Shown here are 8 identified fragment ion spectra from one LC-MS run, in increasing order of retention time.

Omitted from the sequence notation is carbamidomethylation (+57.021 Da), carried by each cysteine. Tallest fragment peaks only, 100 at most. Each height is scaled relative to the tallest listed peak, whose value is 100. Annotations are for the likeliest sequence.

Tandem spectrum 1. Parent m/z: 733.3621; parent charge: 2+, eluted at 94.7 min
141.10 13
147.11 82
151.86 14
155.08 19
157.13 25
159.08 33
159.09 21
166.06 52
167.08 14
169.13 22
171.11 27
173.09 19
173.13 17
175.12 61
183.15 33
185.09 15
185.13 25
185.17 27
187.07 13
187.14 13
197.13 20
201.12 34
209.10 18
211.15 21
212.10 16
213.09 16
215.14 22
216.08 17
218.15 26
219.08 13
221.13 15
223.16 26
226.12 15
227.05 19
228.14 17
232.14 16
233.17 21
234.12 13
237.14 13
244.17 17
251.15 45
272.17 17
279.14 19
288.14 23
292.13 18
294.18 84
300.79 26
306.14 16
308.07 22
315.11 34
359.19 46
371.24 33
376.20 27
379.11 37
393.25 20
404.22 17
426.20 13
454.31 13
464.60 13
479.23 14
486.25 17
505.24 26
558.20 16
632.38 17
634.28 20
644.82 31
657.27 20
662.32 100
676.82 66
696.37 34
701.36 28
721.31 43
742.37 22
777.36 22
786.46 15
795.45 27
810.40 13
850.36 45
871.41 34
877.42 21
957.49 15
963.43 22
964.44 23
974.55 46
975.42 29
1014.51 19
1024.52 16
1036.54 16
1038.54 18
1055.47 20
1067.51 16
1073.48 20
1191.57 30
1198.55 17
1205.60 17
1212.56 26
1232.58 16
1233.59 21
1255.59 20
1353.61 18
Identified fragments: {"147.11": "y1 +K", "294.18": "y2 +F", "393.25": "y3 +V", "696.37": "y6 +GM[+15.9949]V", "795.45": "y7 +V", "1038.54": "y9 +NE", "1198.55": "y10 +C", "1255.59": "y11 +G", "676.82": "y12^2 +P", "211.15": "b2 +LP", "1073.48": "b10", "632.38": "y6-CH4SO", "644.82": "y12-CH4SO^2", "1055.47": "b10-H2O", "183.15": "a2", "701.36": "precursor-CH4SO^2"}
Peptide: LPGCNEVGM[+15.9949]VVFK (prob. 0.99)

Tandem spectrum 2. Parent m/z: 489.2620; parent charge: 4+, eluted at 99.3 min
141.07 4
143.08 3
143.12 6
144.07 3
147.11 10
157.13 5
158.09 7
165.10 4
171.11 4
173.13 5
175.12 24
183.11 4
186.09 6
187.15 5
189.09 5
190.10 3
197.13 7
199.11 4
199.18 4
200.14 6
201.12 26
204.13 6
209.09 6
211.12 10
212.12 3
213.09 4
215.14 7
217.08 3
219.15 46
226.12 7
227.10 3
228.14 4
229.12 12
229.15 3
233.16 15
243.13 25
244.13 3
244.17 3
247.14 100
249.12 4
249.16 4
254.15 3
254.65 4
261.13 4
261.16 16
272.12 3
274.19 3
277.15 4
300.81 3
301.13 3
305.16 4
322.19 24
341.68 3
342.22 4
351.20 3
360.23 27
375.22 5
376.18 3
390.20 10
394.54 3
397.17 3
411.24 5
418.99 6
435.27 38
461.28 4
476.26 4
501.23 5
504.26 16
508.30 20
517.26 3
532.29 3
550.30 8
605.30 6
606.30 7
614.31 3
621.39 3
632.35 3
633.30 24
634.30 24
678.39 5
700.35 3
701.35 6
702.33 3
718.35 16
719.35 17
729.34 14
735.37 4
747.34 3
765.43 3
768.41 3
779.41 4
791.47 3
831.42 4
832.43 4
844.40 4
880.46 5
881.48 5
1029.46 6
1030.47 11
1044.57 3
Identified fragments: {"175.12": "y1 +R", "274.19": "y2 +V", "411.24": "y3 +H", "508.30": "y4 +P", "254.65": "y4^2", "621.39": "y5 +L", "768.41": "y6 +M[+15.9949]", "1044.57": "y8 +YL", "394.54": "y9^3 +H", "244.13": "b2 +DK", "158.09": "y1-NH3", "226.12": "b2-H2O", "227.10": "b2-NH3"}
Peptide: DKDTLSIHYLM[+15.9949]LPHVR (prob. 0.90)

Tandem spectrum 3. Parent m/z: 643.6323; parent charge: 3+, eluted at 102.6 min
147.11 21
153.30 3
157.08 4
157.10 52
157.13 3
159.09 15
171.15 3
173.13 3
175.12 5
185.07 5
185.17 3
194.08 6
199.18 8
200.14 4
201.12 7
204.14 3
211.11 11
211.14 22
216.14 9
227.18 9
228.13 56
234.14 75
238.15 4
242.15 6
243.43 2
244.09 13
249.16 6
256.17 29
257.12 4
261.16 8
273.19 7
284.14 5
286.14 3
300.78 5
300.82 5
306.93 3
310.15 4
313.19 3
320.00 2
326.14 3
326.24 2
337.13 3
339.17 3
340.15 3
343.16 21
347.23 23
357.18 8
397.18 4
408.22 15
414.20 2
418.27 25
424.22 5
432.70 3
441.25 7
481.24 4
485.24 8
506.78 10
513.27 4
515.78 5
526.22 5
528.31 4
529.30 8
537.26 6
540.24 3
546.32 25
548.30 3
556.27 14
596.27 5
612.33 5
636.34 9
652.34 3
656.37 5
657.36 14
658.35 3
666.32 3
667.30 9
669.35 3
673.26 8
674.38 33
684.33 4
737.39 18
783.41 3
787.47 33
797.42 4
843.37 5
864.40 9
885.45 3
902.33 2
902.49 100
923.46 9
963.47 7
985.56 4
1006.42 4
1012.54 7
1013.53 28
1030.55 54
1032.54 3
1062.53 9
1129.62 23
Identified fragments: {"147.11": "y1 +K", "204.14": "y2 +G", "261.16": "y3 +G", "408.22": "y4 +F", "537.26": "y5 +E", "636.34": "y6 +V", "737.39": "y7 +T", "923.46": "y8 +W", "310.15": "b3 +TAH", "397.18": "b4 +S", "526.22": "b5 +E", "673.26": "b6 +M[+15.9949]", "337.13": "b6^2", "843.37": "b8 +IG", "1006.42": "b9 +Y", "159.09": "imm(W)"}
Peptide: TAHSEM[+15.9949]IGYWTVEFGGK (prob. 0.90)
Probable co-eluting peptide: GVVQDLQQAISK (2+, m/z 643.36): b2 157.10, y2 234.14, b3 256.17, y3 347.23, y4 418.27, y5 546.32, b6 612.33, y6 674.38, y7 787.47, y8 902.49, y9 1030.55, y10 1129.62

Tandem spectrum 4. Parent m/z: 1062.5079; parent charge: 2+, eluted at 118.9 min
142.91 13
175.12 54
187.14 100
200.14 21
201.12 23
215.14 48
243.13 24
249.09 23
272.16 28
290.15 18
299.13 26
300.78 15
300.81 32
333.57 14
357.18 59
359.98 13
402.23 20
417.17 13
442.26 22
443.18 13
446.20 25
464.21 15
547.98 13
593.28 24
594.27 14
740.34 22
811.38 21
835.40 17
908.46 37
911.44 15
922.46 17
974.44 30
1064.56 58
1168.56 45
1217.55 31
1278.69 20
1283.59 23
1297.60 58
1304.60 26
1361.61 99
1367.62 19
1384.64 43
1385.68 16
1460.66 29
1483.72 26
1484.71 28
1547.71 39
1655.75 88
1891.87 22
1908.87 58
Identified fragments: {"175.12": "y1 +R", "290.15": "y2 +D", "593.28": "y5 +GVM[+15.9949]", "740.34": "y6 +F", "811.38": "y7 +A", "974.44": "y8 +Y", "1217.55": "y11 +GSV", "1304.60": "y12 +S", "1361.61": "y13 +G", "1460.66": "y14 +V", "1547.71": "y15 +S", "201.12": "b2 +IS", "1483.72": "y15-CH4SO"}
Peptide: ISGTAFSVGSGSVYAFGVM[+15.9949]DR (prob. 0.99)

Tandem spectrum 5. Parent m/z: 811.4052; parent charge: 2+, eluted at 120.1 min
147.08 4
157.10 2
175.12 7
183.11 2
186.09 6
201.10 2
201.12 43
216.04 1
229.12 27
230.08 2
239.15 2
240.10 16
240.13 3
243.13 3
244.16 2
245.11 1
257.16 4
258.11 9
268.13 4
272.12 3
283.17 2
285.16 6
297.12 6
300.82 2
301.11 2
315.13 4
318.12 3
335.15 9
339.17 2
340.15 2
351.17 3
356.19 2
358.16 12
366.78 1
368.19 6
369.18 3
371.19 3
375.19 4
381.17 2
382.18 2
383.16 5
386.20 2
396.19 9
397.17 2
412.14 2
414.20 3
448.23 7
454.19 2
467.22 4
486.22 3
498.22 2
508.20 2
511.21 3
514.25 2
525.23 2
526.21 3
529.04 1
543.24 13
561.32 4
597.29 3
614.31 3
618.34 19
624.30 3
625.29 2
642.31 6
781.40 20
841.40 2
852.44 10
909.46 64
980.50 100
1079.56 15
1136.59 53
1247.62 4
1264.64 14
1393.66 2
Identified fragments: {"175.12": "y1 +R", "335.15": "y2 +C", "448.23": "y3 +L", "561.32": "y4 +L", "618.34": "y5 +G", "781.40": "y6 +Y", "852.44": "y7 +A", "909.46": "y8 +G", "980.50": "y9 +A", "1079.56": "y10 +V", "1136.59": "y11 +G", "1264.64": "y12 +Q", "229.12": "b2 +DL", "358.16": "b3 +E", "486.22": "b4 +Q", "543.24": "b5 +G", "642.31": "b6 +V", "841.40": "b9 +AGA", "318.12": "y2-NH3", "1247.62": "y12-NH3", "340.15": "b3-H2O", "525.23": "b5-H2O", "526.21": "b5-NH3", "624.30": "b6-H2O", "201.12": "a2", "157.10": "int. GV", "186.09": "int. QG", "240.10": "int. EQ-H2O", "243.13": "int. LE", "258.11": "int. EQ", "285.16": "int. QGV", "297.12": "int. EQG-H2O", "315.13": "int. EQG", "356.19": "int. QGVA", "371.19": "int. LEQ", "414.20": "int. EQGV"}
Peptide: DLEQGVAGAYGLLCR (prob. 0.99)

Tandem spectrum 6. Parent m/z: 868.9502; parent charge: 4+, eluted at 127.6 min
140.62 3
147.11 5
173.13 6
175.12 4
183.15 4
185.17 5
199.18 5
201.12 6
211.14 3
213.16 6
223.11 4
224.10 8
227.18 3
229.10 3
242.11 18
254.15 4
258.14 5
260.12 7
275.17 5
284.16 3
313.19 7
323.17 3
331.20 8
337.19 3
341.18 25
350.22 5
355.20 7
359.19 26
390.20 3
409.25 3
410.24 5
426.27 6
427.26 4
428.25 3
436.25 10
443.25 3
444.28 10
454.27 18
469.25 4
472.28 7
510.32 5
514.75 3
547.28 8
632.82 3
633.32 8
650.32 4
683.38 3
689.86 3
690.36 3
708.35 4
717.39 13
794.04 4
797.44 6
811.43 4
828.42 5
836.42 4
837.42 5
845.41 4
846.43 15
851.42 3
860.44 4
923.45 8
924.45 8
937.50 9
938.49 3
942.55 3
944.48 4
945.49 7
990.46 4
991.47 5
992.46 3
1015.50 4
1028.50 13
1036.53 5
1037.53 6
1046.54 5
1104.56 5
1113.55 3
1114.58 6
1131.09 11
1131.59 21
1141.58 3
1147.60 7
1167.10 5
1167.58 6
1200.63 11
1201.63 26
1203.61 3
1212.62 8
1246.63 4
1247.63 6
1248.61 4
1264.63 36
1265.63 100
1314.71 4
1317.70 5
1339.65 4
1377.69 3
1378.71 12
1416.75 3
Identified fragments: {"147.11": "y1 +K", "275.17": "y2 +Q", "547.28": "y5 +GNT", "717.39": "y7 +GI", "359.19": "y7^2", "846.43": "y8 +E", "945.49": "y9 +V", "1046.54": "y10 +T", "1147.60": "y11 +T", "1317.70": "y13 +AV", "1416.75": "y14 +V", "1131.09": "y21^2", "213.16": "b2 +IV", "350.22": "b3 +H", "683.38": "b6 +FSV", "797.44": "b7 +N", "1028.50": "b9 +AC", "514.75": "b9^2", "1141.58": "b10 +L", "1212.62": "b11 +A", "1264.63": "b23^2", "1378.71": "b25^2 +VE", "938.49": "b26^3 +G", "258.14": "y2-NH3", "828.42": "y8-H2O", "837.42": "y16-NH3^2", "937.50": "y18-NH3^2", "185.17": "a2", "708.35": "int. PICSLH", "1131.59": "y21^2 iso1"}
Peptide: IVHFSVNACLAPICSLHHVAVTTVEGIGNTQK (prob. 0.99)
Probable co-eluting peptide: GTTVLPMLSSVM[+15.9949]LDQK (2+, m/z 868.46): b3 260.12, y3 390.20, b5 472.28, y5 650.32, y7 836.42, y8 923.45, y9 1036.53

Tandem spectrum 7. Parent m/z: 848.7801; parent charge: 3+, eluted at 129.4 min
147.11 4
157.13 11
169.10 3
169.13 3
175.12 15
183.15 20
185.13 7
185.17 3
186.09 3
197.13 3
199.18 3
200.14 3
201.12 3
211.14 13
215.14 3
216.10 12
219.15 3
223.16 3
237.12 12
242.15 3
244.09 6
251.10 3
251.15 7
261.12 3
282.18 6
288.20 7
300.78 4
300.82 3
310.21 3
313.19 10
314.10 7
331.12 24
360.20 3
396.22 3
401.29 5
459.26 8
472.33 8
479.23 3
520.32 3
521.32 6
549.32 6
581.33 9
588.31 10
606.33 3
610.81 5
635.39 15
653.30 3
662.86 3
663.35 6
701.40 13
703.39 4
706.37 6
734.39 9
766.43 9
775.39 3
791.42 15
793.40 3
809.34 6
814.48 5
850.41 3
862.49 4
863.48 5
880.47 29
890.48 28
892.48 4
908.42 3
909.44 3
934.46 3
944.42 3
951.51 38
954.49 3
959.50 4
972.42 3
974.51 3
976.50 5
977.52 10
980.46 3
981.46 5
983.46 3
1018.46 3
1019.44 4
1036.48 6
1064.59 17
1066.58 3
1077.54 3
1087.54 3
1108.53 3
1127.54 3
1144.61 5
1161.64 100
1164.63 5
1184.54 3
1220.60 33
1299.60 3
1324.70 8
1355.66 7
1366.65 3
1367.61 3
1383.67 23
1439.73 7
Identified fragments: {"175.12": "y1 +R", "288.20": "y2 +I", "401.29": "y3 +I", "472.33": "y4 +A", "635.39": "y5 +Y", "766.43": "y6 +M", "880.47": "y7 +N", "951.51": "y8 +A", "1064.59": "y9 +L", "1161.64": "y10 +P", "581.33": "y10^2", "1324.70": "y11 +Y", "662.86": "y11^2", "1439.73": "y12 +D", "185.13": "b2 +AI", "313.19": "b3 +Q", "549.32": "b5 +VH", "606.33": "b6 +G", "734.39": "b8 +GA", "791.42": "b9 +G", "890.48": "b10 +V", "977.52": "b11 +S", "1220.60": "b13 +QD", "610.81": "b13^2", "1383.67": "b14 +Y", "1144.61": "y10-NH3", "775.39": "y13-H2O^2", "959.50": "b11-H2O", "1366.65": "b14-NH3", "157.13": "a2", "521.32": "a5", "862.49": "a10", "183.15": "int. PL-CO", "186.09": "int. AN", "211.14": "int. PL", "216.10": "int. SQ", "242.15": "int. IQ", "244.09": "int. QD", "261.12": "int. YP", "282.18": "int. PLA", "331.12": "int. SQD", "396.22": "int. PLAN", "479.23": "int. MYAI"}
Peptide: AIQVHGGAGVSQDYPLANMYAIIR (prob. 0.90)
Probable co-eluting peptide: HLGIVGECNIQFALHPTSM[+15.9949]EYCIIEVNAR (4+, m/z 847.66): b2 251.15, y3 360.20, y4 459.26, b5 520.32, y5 588.31, y6 701.40, y7 814.48, y8 974.51, b9 980.46

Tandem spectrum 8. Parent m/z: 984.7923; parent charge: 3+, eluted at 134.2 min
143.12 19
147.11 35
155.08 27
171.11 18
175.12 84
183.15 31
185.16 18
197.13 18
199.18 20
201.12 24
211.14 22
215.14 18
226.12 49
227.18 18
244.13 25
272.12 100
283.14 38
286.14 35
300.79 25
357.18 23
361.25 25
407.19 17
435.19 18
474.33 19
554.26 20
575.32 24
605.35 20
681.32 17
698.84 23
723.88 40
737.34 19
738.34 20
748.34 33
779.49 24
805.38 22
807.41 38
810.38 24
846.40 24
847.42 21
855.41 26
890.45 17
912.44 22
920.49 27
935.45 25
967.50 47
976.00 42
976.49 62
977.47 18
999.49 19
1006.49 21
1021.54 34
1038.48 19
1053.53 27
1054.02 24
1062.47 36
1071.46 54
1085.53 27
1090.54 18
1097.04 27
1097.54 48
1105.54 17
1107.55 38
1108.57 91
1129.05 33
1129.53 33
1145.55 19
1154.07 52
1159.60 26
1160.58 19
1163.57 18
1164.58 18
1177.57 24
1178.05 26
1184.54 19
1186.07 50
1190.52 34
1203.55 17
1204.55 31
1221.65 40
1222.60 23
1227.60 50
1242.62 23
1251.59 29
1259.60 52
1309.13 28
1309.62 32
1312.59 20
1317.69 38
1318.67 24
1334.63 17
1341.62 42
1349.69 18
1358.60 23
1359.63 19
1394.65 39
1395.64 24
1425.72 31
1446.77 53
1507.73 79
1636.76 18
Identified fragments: {"175.12": "y1 +R", "737.34": "y5", "698.84": "y10^2", "999.49": "y15^2", "1085.53": "y17^2 +GD", "1129.05": "y18^2 +S", "1186.07": "y19^2 +N", "1259.60": "y20^2 +F", "272.12": "b3 +GDV", "435.19": "b4 +Y", "967.50": "y15-CH4SO^2", "1053.53": "y17-CH4SO^2", "1097.04": "y18-CH4SO^2", "1154.07": "y19-CH4SO^2", "1227.60": "y20-CH4SO^2", "244.13": "a3", "1097.54": "y18-CH4SO^2 iso1"}
Peptide: GDVYFNSGDLLM[+15.9949]IDRENFIYFHDR (prob. 0.90)

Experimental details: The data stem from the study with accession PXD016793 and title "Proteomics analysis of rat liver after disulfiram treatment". Sample species: Rattus norvegicus. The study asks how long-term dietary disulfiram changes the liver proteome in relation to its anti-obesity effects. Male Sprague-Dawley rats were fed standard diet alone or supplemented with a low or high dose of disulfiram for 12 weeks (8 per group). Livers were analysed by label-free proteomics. The protein sample was treated with trypsin for digestion. Fragment spectra were generated by HCD and measured on Q Exactive.